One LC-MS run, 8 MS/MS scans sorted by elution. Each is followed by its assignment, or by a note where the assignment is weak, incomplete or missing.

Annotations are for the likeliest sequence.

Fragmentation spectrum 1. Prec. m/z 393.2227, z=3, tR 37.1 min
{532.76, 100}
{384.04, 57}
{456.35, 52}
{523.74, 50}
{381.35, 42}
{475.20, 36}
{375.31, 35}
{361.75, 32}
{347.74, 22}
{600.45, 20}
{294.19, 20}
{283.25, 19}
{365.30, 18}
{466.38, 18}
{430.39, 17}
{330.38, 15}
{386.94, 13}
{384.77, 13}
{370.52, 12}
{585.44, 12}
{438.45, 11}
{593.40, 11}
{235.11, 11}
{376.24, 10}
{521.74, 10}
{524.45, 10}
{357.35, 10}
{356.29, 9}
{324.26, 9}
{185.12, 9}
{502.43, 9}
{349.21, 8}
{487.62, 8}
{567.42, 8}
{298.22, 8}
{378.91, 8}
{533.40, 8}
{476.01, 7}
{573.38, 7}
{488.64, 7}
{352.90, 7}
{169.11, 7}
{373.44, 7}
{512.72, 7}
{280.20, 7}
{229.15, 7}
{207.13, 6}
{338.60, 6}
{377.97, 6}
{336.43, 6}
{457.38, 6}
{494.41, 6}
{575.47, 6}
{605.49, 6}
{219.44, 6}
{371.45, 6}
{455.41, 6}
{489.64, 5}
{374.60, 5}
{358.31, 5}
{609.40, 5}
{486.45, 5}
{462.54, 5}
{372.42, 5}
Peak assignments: 185.12 y(1) +R[+10.0083] | 298.22 y(2) +I | 456.35 y(4) +GT | 585.44 y(5) +E | 475.20 y(8)++ +K[+8.0142]EV | 532.76 y(9)++ +D | 229.15 b(2) +LD | 365.30 b(3) +K[+8.0142] | 494.41 b(4) +E | 593.40 b(5) +V | 361.75 b(6)++ +E | 381.35 b(7)-H2O++ or y(3)-H2O | 466.38 a(4) or y(8)-H2O++ | 457.38 y(4) isotope
Candidate peptides:
* LDK[+8.0142]EVEGTIR[+10.0083], probability 99%
Mods: a heavy SILAC label on K3 and a heavy SILAC label on R10
Matched intensity: 39%
Backbone bonds with an ion: 8 of 9
Protein: Large ribosomal subunit protein bL9 (rplI, A6QD54)
Species: Staphylococcus aureus
Precursor neutral mass: 1176.646 Da

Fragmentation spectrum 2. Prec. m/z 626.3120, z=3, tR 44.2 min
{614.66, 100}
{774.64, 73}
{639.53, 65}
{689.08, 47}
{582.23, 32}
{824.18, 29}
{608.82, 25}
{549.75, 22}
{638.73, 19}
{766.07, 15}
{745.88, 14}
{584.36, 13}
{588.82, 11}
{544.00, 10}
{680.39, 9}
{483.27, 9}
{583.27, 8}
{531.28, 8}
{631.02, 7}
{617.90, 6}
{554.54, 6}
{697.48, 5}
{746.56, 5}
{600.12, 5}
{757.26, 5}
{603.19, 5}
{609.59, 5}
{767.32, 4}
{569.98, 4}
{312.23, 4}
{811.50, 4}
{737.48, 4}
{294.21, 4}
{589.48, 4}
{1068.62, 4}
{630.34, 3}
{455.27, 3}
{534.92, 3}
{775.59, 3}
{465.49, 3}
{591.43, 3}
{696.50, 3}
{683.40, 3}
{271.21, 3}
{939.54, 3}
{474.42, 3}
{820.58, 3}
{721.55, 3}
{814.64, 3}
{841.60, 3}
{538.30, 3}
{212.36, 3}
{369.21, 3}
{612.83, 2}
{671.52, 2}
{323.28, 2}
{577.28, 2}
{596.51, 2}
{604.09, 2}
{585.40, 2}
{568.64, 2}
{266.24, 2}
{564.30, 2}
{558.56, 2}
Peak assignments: 455.27 y(4) | 584.36 y(5) +E | 697.48 y(6) +L | 811.50 y(7) +N | 474.42 y(8)++ +K[+8.0142] | 588.82 y(10)++ +DN | 639.53 y(11)++ +T | 689.08 y(12)++ +V | 745.88 y(13)++ +N | 774.64 y(14)++ +G | 824.18 y(15)++ +V | 549.75 y(15)+++ | 323.28 y(3)-H2O | 312.23 b(3)-H2O | 369.21 b(4)-H2O | 483.27 b(5)-H2O | 683.40 b(7)-H2O | 585.40 y(5) isotope
Candidate peptides:
* ETVGNVTDNK[+8.0142]NLENEGK[+8.0142], probability 99%
Mods: a heavy SILAC label on K10 and a heavy SILAC label on K17
Matched intensity: 47%
Backbone bonds with an ion: 11 of 16
Protein: UPF0337 protein SAV0840 (SAV0840, Q99VG5)
Species: Staphylococcus aureus
Precursor neutral mass: 1875.914 Da

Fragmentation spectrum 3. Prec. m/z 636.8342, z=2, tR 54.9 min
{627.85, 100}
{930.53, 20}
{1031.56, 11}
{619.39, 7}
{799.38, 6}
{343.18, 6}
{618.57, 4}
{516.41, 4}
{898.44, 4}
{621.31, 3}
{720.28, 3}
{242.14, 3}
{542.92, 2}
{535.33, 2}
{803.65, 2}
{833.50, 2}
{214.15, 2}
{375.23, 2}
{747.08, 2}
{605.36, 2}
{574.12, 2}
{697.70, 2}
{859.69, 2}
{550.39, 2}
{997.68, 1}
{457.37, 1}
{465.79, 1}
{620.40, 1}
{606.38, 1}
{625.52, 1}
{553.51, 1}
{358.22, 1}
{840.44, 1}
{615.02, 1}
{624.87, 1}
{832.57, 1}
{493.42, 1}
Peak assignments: 621.31 y(5) | 720.28 y(6) +V | 833.50 y(7) +I | 930.53 y(8) +P | 1031.56 y(9) +T | 516.41 y(9)++ | 242.14 b(2) +[+57.0215]-IA | 343.18 b(3) +T | 542.92 y(10)-H2O++ | 535.33 b(5)-H2O | 214.15 a(2) | 627.85 p-H2O++
Candidate peptides:
* [+57.0215]-IATPIVAC[+57.0215]NEK, probability 70%
* anything else, probability 30%
Precursor neutral mass: 1271.654 Da

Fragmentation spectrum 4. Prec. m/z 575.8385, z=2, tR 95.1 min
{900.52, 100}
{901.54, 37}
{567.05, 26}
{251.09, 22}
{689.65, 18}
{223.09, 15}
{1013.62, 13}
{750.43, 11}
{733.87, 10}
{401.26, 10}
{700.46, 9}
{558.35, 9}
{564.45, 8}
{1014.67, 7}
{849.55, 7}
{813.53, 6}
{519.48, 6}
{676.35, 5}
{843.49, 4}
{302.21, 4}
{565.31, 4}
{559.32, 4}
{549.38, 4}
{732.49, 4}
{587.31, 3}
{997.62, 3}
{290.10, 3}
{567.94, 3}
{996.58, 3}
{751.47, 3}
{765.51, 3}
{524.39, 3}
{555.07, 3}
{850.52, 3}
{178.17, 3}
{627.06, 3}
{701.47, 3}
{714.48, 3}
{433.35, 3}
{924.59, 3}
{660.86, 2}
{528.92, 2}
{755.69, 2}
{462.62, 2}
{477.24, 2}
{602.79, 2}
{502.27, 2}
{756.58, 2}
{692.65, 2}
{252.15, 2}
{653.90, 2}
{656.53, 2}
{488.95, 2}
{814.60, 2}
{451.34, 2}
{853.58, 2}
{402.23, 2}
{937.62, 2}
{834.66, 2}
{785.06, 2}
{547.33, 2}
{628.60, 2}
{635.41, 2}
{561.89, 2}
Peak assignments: 302.21 y(2) +FK[+8.0142] | 401.26 y(3) +V | 587.31 y(5) +AD | 700.46 y(6) +I | 813.53 y(7) +L | 900.52 y(8) +S | 1013.62 y(9) +I | 251.09 b(2) +HI | 564.45 b(5) +SLI | 635.41 b(6) +A | 750.43 b(7) +D | 849.55 b(8) +V | 433.35 b(4)-H2O | 732.49 b(7)-H2O | 223.09 a(2) | 567.05 p-H2O++ | 402.23 y(3) isotope | 565.31 b(5) isotope | 701.47 y(6) isotope | 751.47 b(7) isotope | 814.60 y(7) isotope | 850.52 b(8) isotope | 901.54 y(8) isotope | 1014.67 y(9) isotope
Candidate peptides:
* HISLIADVFK[+8.0142], probability 99%
Mods: a heavy SILAC label on K10
Matched intensity: 69%
Backbone bonds with an ion: 8 of 9
Protein: ATP synthase subunit delta (atpH, A6QIV0)
Species: Staphylococcus aureus
Precursor neutral mass: 1149.662 Da

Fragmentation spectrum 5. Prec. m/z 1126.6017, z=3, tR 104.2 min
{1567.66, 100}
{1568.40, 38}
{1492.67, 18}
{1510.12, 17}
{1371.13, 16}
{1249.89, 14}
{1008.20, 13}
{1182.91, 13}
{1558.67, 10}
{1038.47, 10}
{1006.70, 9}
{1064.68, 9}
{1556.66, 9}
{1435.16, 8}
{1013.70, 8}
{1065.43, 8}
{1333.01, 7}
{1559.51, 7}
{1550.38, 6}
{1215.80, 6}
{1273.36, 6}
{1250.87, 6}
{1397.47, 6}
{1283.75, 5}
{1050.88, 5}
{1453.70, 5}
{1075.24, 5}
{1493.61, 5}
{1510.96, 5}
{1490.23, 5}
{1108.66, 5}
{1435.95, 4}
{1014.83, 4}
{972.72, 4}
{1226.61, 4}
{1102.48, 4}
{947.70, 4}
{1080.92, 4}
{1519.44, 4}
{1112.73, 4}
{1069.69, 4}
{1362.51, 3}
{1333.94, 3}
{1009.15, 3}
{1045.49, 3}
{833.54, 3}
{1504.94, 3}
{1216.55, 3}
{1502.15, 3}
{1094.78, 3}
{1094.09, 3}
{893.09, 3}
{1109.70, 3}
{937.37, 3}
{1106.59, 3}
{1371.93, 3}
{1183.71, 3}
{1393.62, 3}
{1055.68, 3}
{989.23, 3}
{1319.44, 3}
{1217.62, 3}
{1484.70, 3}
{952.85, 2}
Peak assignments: 1013.70 y(9) | 1112.73 y(10) +V | 1249.89 y(11) +H | 1504.94 y(14) +AAI | 989.23 y(18)++ | 1215.80 y(23)++ | 1492.67 y(28)++ | 1556.66 y(29)++ +K | 1038.47 y(29)+++ | 833.54 b(7) | 1182.91 b(22)++ | 1510.12 b(28)++ | 1567.66 b(29)++ +D | 1435.16 y(27)-H2O++ | 1558.67 b(29)-H2O++ | 1014.83 y(9) isotope | 1250.87 y(11) isotope
Candidate peptides:
* HQKPTQLN[+0.9840]PEGGILETEAAIHVSNVQLLDPK, probability 45%
* HQKPTQLNPEGGILETEAAIHVSNVQLLDPK as its M+1 isotope, probability 35%
* anything else, probability 20%
Deamidation and a 13C precursor both add about 1 Da.
Precursor neutral mass: 3376.783 Da

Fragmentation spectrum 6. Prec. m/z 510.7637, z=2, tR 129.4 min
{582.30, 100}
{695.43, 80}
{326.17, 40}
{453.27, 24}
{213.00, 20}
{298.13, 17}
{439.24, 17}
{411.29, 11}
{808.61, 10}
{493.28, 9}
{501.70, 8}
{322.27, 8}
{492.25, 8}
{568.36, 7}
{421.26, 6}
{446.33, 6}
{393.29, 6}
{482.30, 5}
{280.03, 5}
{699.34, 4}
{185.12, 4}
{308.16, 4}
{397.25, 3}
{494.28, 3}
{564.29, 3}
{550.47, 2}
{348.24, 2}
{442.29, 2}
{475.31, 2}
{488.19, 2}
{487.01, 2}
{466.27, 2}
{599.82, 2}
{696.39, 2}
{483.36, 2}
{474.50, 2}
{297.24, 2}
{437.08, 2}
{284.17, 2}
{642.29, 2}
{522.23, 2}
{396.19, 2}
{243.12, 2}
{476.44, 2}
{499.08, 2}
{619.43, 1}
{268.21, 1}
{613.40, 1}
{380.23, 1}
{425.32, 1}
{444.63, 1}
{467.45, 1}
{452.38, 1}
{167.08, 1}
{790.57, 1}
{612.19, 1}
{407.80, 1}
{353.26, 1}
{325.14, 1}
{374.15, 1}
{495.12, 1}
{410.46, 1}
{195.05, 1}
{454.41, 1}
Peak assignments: 322.27 y(2) +FR | 453.27 y(3) +M | 582.30 y(4) +E | 695.43 y(5) +I | 348.24 y(5)++ | 808.61 y(6) +L | 213.00 b(2) +[+26.0157]-EG | 326.17 b(3) +L | 439.24 b(4) +I | 568.36 b(5) +E | 699.34 b(6) +M | 564.29 y(4)-H2O | 308.16 b(3)-H2O | 421.26 b(4)-H2O | 185.12 a(2) | 298.13 a(3) | 411.29 a(4) | 501.70 p-H2O++ | 454.41 y(3) isotope | 696.39 y(5) isotope
Candidate peptides:
* [+26.0157]-EGLIEMFR, probability 85%
* anything else, probability 15%
Mods: an acetaldehyde adduct on the N-terminus
Matched intensity: 78%
Backbone bonds with an ion: 5 of 7
Protein: DNA-directed RNA polymerase subunit beta (rpoB, A6QEJ4)
Species: Staphylococcus aureus
Precursor neutral mass: 1019.513 Da

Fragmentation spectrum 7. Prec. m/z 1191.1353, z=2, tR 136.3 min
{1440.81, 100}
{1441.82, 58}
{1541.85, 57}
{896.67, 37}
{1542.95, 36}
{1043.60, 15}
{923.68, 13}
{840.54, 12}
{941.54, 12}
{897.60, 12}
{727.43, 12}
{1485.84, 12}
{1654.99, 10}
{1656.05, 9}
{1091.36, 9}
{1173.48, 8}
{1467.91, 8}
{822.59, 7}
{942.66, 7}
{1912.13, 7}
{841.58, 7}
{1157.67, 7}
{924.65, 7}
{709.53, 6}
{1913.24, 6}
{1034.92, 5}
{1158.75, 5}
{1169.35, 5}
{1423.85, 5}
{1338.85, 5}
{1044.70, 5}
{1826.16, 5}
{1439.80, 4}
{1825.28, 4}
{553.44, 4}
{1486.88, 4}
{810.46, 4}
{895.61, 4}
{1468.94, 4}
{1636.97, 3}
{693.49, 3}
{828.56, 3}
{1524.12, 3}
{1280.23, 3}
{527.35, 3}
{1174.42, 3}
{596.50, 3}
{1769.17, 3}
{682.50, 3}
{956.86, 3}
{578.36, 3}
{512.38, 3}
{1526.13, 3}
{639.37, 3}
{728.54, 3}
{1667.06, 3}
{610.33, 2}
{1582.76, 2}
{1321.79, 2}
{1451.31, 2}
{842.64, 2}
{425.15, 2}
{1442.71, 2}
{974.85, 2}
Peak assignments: 896.67 y(8) | 1043.60 y(9) +F | 1157.67 y(10) +N | 1440.81 y(12) +PW | 1541.85 y(13) +T | 1654.99 y(14) +I | 1912.13 y(17) +SGL | 1091.36 y(20)++ +IGV | 727.43 b(8) | 840.54 b(9) +I | 941.54 b(10) +T | 1338.85 b(13) +PWN | 1485.84 b(14) +F | 1582.76 b(15) +P | 1423.85 y(12)-NH3 | 1636.97 y(14)-H2O | 596.50 b(7)-H2O | 709.53 b(8)-H2O | 822.59 b(9)-H2O | 923.68 b(10)-H2O | 1321.79 b(13)-NH3 | 1467.91 b(14)-H2O | 728.54 b(8) isotope | 841.58 b(9) isotope | 897.60 y(8) isotope | 924.65 b(10)-H2O isotope | 942.66 b(10) isotope | 1044.70 y(9) isotope | 1158.75 y(10) isotope | 1441.82 y(12) isotope | 1486.88 b(14) isotope | 1542.95 y(13) isotope | 1656.05 y(14) isotope | 1913.24 y(17) isotope
Candidate peptides:
* EAIGVSGLITPWNFPTNQTSLK[+8.0142], probability 99%
Mods: a heavy SILAC label on K22
Matched intensity: 83%
Backbone bonds with an ion: 9 of 21
Protein: Putative aldehyde dehydrogenase (SAV2122, Q99SD6)
Species: Staphylococcus aureus
Precursor neutral mass: 2380.256 Da

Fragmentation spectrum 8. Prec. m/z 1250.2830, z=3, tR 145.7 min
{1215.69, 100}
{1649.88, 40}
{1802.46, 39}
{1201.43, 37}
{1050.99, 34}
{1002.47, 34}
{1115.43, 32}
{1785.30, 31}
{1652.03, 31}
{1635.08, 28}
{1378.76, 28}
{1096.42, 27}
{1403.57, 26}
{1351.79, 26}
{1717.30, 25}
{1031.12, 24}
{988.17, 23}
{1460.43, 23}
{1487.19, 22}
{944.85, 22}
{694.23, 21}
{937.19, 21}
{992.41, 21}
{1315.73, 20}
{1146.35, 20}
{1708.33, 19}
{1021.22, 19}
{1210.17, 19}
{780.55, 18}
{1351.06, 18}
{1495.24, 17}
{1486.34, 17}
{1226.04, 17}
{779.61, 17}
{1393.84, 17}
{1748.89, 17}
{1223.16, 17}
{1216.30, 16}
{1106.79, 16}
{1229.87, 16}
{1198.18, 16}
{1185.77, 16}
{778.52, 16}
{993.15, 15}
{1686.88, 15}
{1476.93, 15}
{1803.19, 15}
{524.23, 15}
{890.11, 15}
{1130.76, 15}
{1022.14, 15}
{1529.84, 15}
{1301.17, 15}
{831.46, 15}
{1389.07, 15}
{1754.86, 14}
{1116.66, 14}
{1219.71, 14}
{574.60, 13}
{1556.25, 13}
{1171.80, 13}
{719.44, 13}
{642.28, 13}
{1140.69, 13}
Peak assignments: no ion series assigned
Candidate peptides: not identified
Precursor neutral mass: 3747.827 Da

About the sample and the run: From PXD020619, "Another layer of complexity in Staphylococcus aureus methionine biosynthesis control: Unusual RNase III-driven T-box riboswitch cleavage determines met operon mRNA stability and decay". The analysed material came from Staphylococcus aureus subsp. aureus str. Newman. The study examines how a T-box riboswitch and RNase III/RNase J-mediated RNA decay control the methionine biosynthesis operon metICFE-mdh in Staphylococcus aureus. For proteomics, bacteria grown in chemically defined medium without methionine were given methionine and sampled over time, both for label-free protein quantification and for protein half-life determination by a SILAC-style heavy/light arginine and lysine medium switch. Digestion: trypsin. Fragmentation mode: CID. Fragment m/z values are accurate only to about 0.5.